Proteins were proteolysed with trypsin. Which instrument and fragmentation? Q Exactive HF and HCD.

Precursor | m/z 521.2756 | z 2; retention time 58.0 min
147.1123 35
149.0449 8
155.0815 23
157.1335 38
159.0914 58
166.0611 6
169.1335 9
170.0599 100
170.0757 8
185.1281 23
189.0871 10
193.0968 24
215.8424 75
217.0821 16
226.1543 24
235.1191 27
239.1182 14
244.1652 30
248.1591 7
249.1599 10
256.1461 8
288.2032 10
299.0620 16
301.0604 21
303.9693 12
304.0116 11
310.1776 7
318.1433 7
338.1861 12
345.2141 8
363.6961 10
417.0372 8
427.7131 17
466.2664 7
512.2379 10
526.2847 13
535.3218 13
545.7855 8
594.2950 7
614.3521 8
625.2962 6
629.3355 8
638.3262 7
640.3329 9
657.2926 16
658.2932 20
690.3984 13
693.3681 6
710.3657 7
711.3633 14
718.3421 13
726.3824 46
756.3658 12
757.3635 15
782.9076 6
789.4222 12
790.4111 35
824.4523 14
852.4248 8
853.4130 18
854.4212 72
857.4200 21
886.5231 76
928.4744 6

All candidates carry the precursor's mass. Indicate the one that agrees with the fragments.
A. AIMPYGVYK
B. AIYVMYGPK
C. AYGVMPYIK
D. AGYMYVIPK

AIMPYGVYK, labeled A. How many b and y ions does each candidate match? 8 for A, 4 for B, 1 for C and 2 for D.

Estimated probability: 0.99
Annotation: 726.3824: y6, 157.1335: a2, 147.1123: y1, 185.1281: b2, 857.4200: y7, 363.6961: y6^2+, 629.3355: y5, 310.1776: y2, 466.2664: y4